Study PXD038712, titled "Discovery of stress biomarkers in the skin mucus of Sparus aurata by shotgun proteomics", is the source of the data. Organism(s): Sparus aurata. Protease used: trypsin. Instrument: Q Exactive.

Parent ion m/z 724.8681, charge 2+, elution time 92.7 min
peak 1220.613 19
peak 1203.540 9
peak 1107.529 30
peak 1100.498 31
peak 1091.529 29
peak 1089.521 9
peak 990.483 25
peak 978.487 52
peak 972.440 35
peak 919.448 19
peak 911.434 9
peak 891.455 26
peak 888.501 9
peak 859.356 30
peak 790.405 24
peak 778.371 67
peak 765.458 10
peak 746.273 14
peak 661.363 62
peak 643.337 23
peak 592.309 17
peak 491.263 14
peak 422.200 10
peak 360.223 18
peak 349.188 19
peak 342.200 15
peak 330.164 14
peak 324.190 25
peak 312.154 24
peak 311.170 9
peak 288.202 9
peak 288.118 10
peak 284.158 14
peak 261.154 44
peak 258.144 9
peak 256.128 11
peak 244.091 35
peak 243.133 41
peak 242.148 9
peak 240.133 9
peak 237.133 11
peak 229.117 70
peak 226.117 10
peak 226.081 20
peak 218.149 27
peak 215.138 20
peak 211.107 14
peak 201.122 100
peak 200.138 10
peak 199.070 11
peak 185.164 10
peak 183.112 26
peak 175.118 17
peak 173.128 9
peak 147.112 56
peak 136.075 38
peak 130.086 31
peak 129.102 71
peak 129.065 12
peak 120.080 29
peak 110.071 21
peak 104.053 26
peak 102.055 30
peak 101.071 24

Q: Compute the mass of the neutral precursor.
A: It comes to 1447.722 Da, via (m/z − 1.00728) × 2.

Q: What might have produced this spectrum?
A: {"EVLESLGETMVNK": "high, 99%"}

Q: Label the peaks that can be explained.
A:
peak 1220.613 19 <y11>
peak 1203.540 9 <unassigned>
peak 1107.529 30 <y10>
peak 1100.498 31 <unassigned>
peak 1091.529 29 <unassigned>
peak 1089.521 9 <unassigned>
peak 990.483 25 <unassigned>
peak 978.487 52 <y9>
peak 972.440 35 <unassigned>
peak 919.448 19 <unassigned>
peak 911.434 9 <unassigned>
peak 891.455 26 <y8>
peak 888.501 9 <unassigned>
peak 859.356 30 <unassigned>
peak 790.405 24 <unassigned>
peak 778.371 67 <y7>
peak 765.458 10 <unassigned>
peak 746.273 14 <unassigned>
peak 661.363 62 <unassigned>
peak 643.337 23 <unassigned>
peak 592.309 17 <y5>
peak 491.263 14 <y4>
peak 422.200 10 <unassigned>
peak 360.223 18 <y3>
peak 349.188 19 <unassigned>
peak 342.200 15 <b3>
peak 330.164 14 <internal-LES>
peak 324.190 25 <b3-H2O>
peak 312.154 24 <internal-LES-H2O>
peak 311.170 9 <unassigned>
peak 288.202 9 <unassigned>
peak 288.118 10 <internal-GET>
peak 284.158 14 <unassigned>
peak 261.154 44 <y2>
peak 258.144 9 <internal-SLG>
peak 256.128 11 <unassigned>
peak 244.091 35 <unassigned>
peak 243.133 41 <internal-LE>
peak 242.148 9 <unassigned>
peak 240.133 9 <internal-SLG-H2O>
peak 237.133 11 <unassigned>
peak 229.117 70 <b2>
peak 226.117 10 <unassigned>
peak 226.081 20 <unassigned>
peak 218.149 27 <unassigned>
peak 215.138 20 <internal-LE-CO>
peak 211.107 14 <b2-H2O>
peak 201.122 100 <a2>
peak 200.138 10 <unassigned>
peak 199.070 11 <unassigned>
peak 185.164 10 <unassigned>
peak 183.112 26 <unassigned>
peak 175.118 17 <unassigned>
peak 173.128 9 <unassigned>
peak 147.112 56 <y1>
peak 136.075 38 <unassigned>
peak 130.086 31 <y1-NH3>
peak 129.102 71 <y1-H2O>
peak 129.065 12 <unassigned>
peak 120.080 29 <unassigned>
peak 110.071 21 <unassigned>
peak 104.053 26 <Imm-M>
peak 102.055 30 <a1>
peak 101.071 24 <unassigned>

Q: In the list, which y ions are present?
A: y1, y2, y3, y4, y5, y7, y8, y9, y10 and y11.

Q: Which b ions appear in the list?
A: b2 and b3.